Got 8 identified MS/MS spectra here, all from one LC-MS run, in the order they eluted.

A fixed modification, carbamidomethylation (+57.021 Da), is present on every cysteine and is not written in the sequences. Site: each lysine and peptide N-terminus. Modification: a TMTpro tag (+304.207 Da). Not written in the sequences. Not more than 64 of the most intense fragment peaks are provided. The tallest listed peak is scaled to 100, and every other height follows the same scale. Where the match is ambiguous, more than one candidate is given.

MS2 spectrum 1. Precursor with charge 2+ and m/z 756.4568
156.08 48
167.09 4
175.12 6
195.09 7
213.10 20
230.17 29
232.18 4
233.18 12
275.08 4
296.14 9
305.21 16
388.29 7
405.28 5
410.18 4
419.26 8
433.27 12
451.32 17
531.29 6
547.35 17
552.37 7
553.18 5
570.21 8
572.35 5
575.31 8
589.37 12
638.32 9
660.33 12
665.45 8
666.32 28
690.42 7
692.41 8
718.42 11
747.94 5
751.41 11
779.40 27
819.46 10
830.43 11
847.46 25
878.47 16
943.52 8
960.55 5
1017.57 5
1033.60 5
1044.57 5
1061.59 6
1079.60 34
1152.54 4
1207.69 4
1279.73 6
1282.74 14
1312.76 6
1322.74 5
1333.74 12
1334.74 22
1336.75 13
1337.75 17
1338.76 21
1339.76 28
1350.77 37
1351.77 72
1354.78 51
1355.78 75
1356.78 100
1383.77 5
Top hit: QREELTK, probability 90%
Intensity explained: 18%; Bonds covered: 6 of 6
Identified fragments: 305.21 = tag ion, 405.28 = a1, 433.27 = b1, 451.32 = y1, 552.37 = y2, 572.35 = b2-NH3, 589.37 = b2, 665.45 = y3, 690.42 = a3, 718.42 = b3, 747.94 = prec-NH3 2+, 819.46 = a4, 830.43 = b4-NH3, 847.46 = b4, 943.52 = b5-NH3, 960.55 = b5, 1033.60 = a6, 1044.57 = b6-NH3, 1061.59 = b6

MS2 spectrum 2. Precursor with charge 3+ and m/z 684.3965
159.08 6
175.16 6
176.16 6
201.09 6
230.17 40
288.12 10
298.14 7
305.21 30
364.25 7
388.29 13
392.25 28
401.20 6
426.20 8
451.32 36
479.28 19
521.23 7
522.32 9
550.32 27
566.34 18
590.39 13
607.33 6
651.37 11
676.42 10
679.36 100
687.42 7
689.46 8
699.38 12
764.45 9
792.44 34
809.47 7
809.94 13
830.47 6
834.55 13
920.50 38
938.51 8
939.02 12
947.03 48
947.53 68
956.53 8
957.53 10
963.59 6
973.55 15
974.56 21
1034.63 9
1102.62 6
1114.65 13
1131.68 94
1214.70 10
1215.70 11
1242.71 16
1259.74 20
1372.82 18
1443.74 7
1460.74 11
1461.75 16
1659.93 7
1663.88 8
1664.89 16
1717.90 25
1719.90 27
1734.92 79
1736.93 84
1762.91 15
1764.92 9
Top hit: SSAEIQPAEQVRK, probability 99%
Intensity explained: 50%; Bonds covered: 10 of 12
Identified fragments: 159.08 = int. SA, 201.09 = int. AE, 288.12 = int. SAE, 298.14 = int. PAE, 305.21 = tag ion, 364.25 = a1, 392.25 = b1, 401.20 = int. SAEI, 426.20 = int. QPAE, 451.32 = y1, 479.28 = b2, 522.32 = a3, 550.32 = b3, 566.34 = y7 2+, 590.39 = y2-NH3, 651.37 = a4, 679.36 = b4, 689.46 = y3-NH3, 764.45 = a5, 792.44 = b5, 830.47 = y12 2+, 834.55 = y4, 920.50 = b6, 963.59 = y5, 1034.63 = y6, 1114.65 = y7-NH3, 1131.68 = y7, 1242.71 = y8-NH3, 1259.74 = y8, 1372.82 = y9, 1659.93 = y12

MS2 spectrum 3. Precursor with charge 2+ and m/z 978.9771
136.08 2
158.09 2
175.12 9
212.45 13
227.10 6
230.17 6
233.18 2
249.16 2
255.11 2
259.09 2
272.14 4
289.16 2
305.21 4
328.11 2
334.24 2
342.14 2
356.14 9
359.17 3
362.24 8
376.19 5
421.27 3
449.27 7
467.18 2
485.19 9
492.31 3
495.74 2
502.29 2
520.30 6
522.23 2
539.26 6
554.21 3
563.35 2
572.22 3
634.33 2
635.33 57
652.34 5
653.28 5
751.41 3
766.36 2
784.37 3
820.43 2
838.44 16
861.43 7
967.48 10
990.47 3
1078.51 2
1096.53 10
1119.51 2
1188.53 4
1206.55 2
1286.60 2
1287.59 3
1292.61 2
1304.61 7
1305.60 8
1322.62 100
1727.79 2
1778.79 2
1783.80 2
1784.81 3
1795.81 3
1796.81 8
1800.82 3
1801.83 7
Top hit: GSADPEEESVLYSNR, probability 99%
Intensity explained: 79%; Bonds covered: 13 of 14
Identified fragments: 136.08 = Imm-Y, 158.09 = y1-NH3, 175.12 = y1, 227.10 = int. PE, 259.09 = int. EE, 272.14 = y2-NH3, 289.16 = y2, 305.21 = tag ion, 334.24 = a1, 356.14 = int. PEE, 359.17 = y3-NH3, 362.24 = b1, 376.19 = y3, 421.27 = a2, 449.27 = b2, 485.19 = int. PEEE, 492.31 = a3, 502.29 = b3-H2O, 520.30 = b3, 522.23 = y4-NH3, 539.26 = y4, 572.22 = int. PEEES, 634.33 = y5-H2O, 635.33 = b4, 652.34 = y5, 751.41 = y6, 820.43 = y7-H2O, 838.44 = y7, 861.43 = b6, 967.48 = y8, 990.47 = b7, 1078.51 = y9-H2O, 1096.53 = y9, 1119.51 = b8, 1188.53 = b9-H2O, 1206.55 = b9, 1287.59 = b10-H2O, 1304.61 = y11-H2O, 1322.62 = y11

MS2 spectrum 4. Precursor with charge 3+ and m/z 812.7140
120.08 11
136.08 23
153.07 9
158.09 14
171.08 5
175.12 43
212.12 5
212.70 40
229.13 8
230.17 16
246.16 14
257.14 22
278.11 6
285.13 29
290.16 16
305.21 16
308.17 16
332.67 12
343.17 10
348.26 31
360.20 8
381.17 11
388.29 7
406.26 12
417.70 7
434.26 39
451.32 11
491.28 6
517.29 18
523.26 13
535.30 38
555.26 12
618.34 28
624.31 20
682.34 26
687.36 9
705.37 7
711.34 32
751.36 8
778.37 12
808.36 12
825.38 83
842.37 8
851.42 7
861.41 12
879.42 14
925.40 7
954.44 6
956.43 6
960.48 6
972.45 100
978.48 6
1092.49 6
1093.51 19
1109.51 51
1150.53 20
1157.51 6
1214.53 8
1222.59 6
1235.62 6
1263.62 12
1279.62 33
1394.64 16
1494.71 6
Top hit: ETM[+15.9949]CTVDGLHFNSTYNAR, probability 99%
Intensity explained: 79%; Bonds covered: 16 of 17
Identified fragments: 120.08 = Imm-F, 136.08 = Imm-Y, 158.09 = y1-NH3, 175.12 = y1, 229.13 = y2-NH3, 246.16 = y2, 257.14 = int. HF-CO, 278.11 = int. YN, 285.13 = int. HF, 305.21 = tag ion, 308.17 = int. GLH, 343.17 = y3-NH3, 360.20 = y3, 406.26 = a1, 434.26 = b1, 517.29 = b2-H2O, 523.26 = y4, 535.30 = b2, 555.26 = y9 2+, 618.34 = b3-CH4SO, 624.31 = y5, 682.34 = b3, 711.34 = y6, 778.37 = b4-CH4SO, 808.36 = y7-NH3, 825.38 = y7, 842.37 = b4, 879.42 = b5-CH4SO, 925.40 = b5-H2O, 954.44 = y8-H2O, 972.45 = y8, 978.48 = b6-CH4SO, 1092.49 = y9-NH3, 1093.51 = b7-CH4SO, 1109.51 = y9, 1150.53 = b8-CH4SO, 1157.51 = b7, 1214.53 = b8, 1222.59 = y10, 1263.62 = b9-CH4SO, 1279.62 = y11, 1394.64 = y12

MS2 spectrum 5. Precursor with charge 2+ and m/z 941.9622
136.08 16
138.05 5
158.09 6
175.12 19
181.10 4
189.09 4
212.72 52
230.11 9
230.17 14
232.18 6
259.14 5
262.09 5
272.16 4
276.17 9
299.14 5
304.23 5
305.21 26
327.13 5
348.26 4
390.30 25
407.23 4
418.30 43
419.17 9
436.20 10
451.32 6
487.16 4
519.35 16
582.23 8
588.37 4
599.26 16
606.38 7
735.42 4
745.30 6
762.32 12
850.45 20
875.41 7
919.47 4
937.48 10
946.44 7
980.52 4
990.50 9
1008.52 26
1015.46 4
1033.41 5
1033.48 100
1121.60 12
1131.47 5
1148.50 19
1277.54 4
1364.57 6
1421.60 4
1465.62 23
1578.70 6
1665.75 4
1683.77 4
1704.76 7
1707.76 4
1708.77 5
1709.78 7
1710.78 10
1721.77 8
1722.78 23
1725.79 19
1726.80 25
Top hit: LTSEDSAIYYCTR, probability 99%
Intensity explained: 69%; Bonds covered: 12 of 12
Identified fragments: 136.08 = Imm-Y, 158.09 = y1-NH3, 175.12 = y1, 189.09 = int. TS, 259.14 = y2-NH3, 262.09 = int. CT, 272.16 = int. SAI, 276.17 = y2, 299.14 = int. YY-CO, 305.21 = tag ion, 327.13 = int. YY, 390.30 = a1, 418.30 = b1, 419.17 = y3-NH3, 436.20 = y3, 487.16 = int. YYC, 519.35 = b2, 582.23 = y4-NH3, 588.37 = b3-H2O, 599.26 = y4, 606.38 = b3, 735.42 = b4, 745.30 = y5-NH3, 762.32 = y5, 850.45 = b5, 875.41 = y6, 919.47 = b6-H2O, 937.48 = b6, 946.44 = y7, 980.52 = a7, 990.50 = b7-H2O, 1008.52 = b7, 1015.46 = y8-H2O, 1033.48 = y8, 1121.60 = b8, 1131.47 = y9-NH3, 1148.50 = y9, 1277.54 = y10, 1364.57 = y11, 1465.62 = y12

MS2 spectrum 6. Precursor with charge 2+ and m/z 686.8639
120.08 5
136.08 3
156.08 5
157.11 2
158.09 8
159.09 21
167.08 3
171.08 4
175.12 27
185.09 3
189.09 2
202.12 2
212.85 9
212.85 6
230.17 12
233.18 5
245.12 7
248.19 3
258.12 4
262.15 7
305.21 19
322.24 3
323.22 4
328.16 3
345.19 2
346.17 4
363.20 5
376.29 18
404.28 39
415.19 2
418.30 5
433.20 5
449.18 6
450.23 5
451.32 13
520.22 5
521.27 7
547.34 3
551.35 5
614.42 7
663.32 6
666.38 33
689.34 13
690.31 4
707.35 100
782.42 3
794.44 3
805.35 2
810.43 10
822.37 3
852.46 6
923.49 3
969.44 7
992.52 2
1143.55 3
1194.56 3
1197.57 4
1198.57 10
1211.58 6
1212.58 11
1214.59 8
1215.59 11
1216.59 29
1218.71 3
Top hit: VFDWASTSR, probability 99%
Intensity explained: 66%; Bonds covered: 8 of 8
Identified fragments: 120.08 = Imm-F, 157.11 = y1-H2O, 158.09 = y1-NH3, 159.09 = Imm-W, 171.08 = int. ST-H2O, 175.12 = y1, 189.09 = int. ST, 245.12 = y2-NH3, 258.12 = int. WA, 262.15 = y2, 305.21 = tag ion, 345.19 = y3-H2O, 346.17 = y3-NH3, 363.20 = y3, 376.29 = a1, 404.28 = b1, 433.20 = y4-NH3, 449.18 = int. FDW, 450.23 = y4, 520.22 = int. FDWA, 521.27 = y5, 551.35 = b2, 666.38 = b3, 689.34 = y6-H2O, 690.31 = y6-NH3, 707.35 = y6, 805.35 = y7-NH3, 822.37 = y7, 852.46 = b4, 923.49 = b5, 969.44 = y8, 992.52 = b6-H2O

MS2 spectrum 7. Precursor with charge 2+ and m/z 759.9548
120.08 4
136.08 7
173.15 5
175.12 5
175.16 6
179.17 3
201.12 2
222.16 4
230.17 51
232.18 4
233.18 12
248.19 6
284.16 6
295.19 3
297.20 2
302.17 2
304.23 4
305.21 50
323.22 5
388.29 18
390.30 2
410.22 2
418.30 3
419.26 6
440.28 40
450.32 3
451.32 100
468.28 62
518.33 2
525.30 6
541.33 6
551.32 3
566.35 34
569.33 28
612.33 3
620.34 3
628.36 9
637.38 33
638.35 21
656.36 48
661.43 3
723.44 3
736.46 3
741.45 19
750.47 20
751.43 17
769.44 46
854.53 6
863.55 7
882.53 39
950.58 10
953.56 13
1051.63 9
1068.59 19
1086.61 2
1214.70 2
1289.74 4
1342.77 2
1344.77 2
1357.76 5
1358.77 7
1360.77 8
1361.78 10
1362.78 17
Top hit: YTSLLADK, probability 99%
Intensity explained: 72%; Bonds covered: 7 of 7
Identified fragments: 136.08 = Imm-Y, 201.12 = int. SL, 284.16 = int. TSL-H2O, 302.17 = int. TSL, 305.21 = tag ion, 440.28 = a1, 451.32 = y1, 468.28 = b1, 541.33 = a2, 551.32 = b2-H2O, 566.35 = y2, 569.33 = b2, 628.36 = a3, 637.38 = y3, 638.35 = b3-H2O, 656.36 = b3, 741.45 = a4, 750.47 = y4, 769.44 = b4, 854.53 = a5, 863.55 = y5, 882.53 = b5, 950.58 = y6, 953.56 = b6, 1051.63 = y7, 1068.59 = b7

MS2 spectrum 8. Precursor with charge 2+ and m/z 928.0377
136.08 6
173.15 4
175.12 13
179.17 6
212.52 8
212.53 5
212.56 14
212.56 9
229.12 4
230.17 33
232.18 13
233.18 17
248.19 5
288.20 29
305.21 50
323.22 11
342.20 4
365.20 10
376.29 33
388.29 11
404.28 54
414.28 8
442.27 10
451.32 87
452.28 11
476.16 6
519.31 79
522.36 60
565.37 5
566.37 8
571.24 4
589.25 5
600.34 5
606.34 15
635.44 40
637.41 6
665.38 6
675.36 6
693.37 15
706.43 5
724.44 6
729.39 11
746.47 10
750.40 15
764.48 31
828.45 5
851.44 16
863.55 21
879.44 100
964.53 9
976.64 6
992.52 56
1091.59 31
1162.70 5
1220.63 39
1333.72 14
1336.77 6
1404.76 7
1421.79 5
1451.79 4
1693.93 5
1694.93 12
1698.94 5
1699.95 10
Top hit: VDSSGEIVELAK, probability 99%
Intensity explained: 72%; Bonds covered: 11 of 11
Identified fragments: 229.12 = int. VE, 305.21 = tag ion, 342.20 = int. EIV, 376.29 = a1, 404.28 = b1, 451.32 = y1, 519.31 = b2, 522.36 = y2, 606.34 = b3, 635.44 = y3, 665.38 = a4, 675.36 = b4-H2O, 693.37 = b4, 746.47 = y4-H2O, 750.40 = b5, 764.48 = y4, 851.44 = a6, 863.55 = y5, 879.44 = b6, 964.53 = a7, 976.64 = y6, 992.52 = b7, 1091.59 = b8, 1162.70 = y8, 1220.63 = b9, 1333.72 = b10, 1336.77 = y10, 1404.76 = b11, 1451.79 = y11

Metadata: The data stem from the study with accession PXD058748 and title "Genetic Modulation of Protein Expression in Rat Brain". Organism(s): Rattus norvegicus. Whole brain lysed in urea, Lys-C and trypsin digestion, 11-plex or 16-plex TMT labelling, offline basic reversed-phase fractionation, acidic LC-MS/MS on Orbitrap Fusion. Sample details: material: whole brain. Digestion was done with trypsin. The instrument was Orbitrap Fusion, and the fragmentation method was HCD.